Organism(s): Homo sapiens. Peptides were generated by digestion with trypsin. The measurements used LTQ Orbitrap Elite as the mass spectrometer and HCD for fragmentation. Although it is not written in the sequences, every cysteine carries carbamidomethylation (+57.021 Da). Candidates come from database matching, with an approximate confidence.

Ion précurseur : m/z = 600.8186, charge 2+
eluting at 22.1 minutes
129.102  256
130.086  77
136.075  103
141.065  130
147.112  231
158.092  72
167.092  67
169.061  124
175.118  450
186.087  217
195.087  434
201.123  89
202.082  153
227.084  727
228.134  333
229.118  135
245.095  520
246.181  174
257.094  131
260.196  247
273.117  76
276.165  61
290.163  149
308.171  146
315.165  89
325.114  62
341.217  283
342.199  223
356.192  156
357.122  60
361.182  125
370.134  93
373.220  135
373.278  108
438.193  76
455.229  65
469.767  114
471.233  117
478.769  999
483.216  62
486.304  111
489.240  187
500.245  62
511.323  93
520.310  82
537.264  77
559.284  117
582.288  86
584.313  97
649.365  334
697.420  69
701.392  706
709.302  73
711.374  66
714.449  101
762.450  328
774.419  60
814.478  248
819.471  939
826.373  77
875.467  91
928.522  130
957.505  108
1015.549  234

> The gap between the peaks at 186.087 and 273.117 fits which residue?
Delta = 87.030; match: serine (S) (residue mass 87.032).

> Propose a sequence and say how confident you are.
ANSNLVLQADR - near certain

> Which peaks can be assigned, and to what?
  175.118 y1
  361.182 y3
  489.240 y4
  701.392 y6
  814.478 y7
  928.522 y8
  1015.549 y9
  186.087 b2
  273.117 b3
  500.245 b5
  471.233 y4-H2O
  584.313 y5-H2O
  169.061 b2-NH3
  370.134 b4-NH3
  483.216 b5-NH3
  582.288 b6-NH3
  158.092 a2
  315.165 internal SNL
  341.217 internal VLQ

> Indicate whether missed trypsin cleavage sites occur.
Missed sites: 0.

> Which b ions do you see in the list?
b2, b3 and b5.

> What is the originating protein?
U5 small nuclear ribonucleoprotein 200 kDa helicase (SNRNP200, O75643), residues 15 to 25.

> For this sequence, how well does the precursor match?
The calculated m/z equals 600.8202; accordingly, the error equals -2.7 ppm.